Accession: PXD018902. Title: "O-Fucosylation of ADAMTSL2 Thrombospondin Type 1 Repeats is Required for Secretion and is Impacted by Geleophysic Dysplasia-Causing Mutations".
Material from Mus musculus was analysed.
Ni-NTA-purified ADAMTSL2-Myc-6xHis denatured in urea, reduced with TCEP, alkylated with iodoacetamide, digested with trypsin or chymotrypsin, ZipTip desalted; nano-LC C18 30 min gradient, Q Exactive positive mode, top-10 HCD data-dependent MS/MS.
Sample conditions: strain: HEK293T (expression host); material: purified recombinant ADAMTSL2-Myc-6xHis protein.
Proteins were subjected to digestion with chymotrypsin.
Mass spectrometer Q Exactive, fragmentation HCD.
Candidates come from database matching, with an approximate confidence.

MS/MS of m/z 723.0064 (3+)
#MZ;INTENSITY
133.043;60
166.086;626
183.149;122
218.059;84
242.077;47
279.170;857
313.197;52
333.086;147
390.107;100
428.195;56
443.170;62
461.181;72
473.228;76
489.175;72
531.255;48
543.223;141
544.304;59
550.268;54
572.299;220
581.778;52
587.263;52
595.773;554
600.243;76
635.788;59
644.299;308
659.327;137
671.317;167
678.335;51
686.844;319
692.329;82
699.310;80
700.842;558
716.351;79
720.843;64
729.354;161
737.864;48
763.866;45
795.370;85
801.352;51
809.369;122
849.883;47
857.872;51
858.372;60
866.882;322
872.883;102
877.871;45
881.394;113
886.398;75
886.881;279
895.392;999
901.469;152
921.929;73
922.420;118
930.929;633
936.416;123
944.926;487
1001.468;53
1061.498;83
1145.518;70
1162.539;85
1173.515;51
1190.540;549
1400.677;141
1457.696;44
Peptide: RGVC[+57.0215]VSGK[+57.0215]C[+57.0215]EPIGC[+57.0215]DGVLF
Confidence in the match: probable
Formula: C90H147N27O29S3
Monoisotopic mass: 2166.0020 Da
Intensity explained: 76%
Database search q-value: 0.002
Species: Mus musculus
Measured neutral mass: 2165.997 Da
Identified fragments: 895.392 [b16(2+)], 279.170 [y2], 166.086 [y1], 700.842 [b12(2+)], 595.773 [b10(2+)], 1190.540 [b10], 944.926 [b17(2+)], 866.882 [b15(2+)], 644.299 [b11(2+)], 886.881 [b16-17(2+)], 572.299 [b5], 729.354 [b13(2+)], 901.469 [b8], 333.086 [int(GC[+57.0215]D)], 543.223 [int(PIGC[+57.0215]D)], 1400.677 [b12], 659.327 [b6], 936.416 [b17-17(2+)], 809.369 [b14(2+)], 390.107 [int(GC[+57.0215]DG)], 1162.539 [a10], 218.059 [int(GC[+57.0215])], 1061.498 [b9], 692.329 [b12-17(2+)], 716.351 [b7], 473.228 [b4], 600.243 [int(PIGC[+57.0215]DG)], 720.843 [b13-17(2+)], 858.372 [b15-17(2+)], 133.043 [C(cam) immonium], 544.304 [a5], 635.788 [b11-17(2+)], 428.195 [int(PIGC[+57.0215])], 1001.468 [b18(2+)], 587.263 [b10-17(2+)], 313.197 [b3], 857.872 [b15-18(2+)], 1173.515 [b10-17], 531.255 [b9(2+)], 1457.696 [b13]